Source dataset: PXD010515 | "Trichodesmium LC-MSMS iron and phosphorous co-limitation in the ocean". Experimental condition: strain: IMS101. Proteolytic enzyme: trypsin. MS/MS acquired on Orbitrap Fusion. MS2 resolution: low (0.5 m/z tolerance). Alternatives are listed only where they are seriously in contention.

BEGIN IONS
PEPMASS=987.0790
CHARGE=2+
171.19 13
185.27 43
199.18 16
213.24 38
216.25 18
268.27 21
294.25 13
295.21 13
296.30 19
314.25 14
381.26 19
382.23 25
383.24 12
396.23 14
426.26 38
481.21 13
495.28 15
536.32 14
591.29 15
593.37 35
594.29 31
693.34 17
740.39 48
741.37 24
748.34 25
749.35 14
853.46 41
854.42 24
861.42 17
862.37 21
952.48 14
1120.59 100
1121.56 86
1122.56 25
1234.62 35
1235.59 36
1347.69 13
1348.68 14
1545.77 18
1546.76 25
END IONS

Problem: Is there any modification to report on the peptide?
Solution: No reportable modification.

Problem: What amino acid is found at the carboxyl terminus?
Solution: K, that is, lysine.

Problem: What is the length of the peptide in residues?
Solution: Its length is 18 residues.

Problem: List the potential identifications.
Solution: VITNPTLNPAVIFGYLLK, probability 0.99

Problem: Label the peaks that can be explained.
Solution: y10 = 1120.59, y10 isotope = 1121.56, y6 = 740.39, a2 = 185.27, y7 or b8 = 853.46, b2 = 213.24, y11 = 1234.62, y5 = 593.37, y6 isotope = 741.37, b3-H2O = 296.30, y14 = 1545.77, y4 = 536.32, b3 = 314.25, y8 = 952.48, y12 isotope = 1348.68, y12 = 1347.69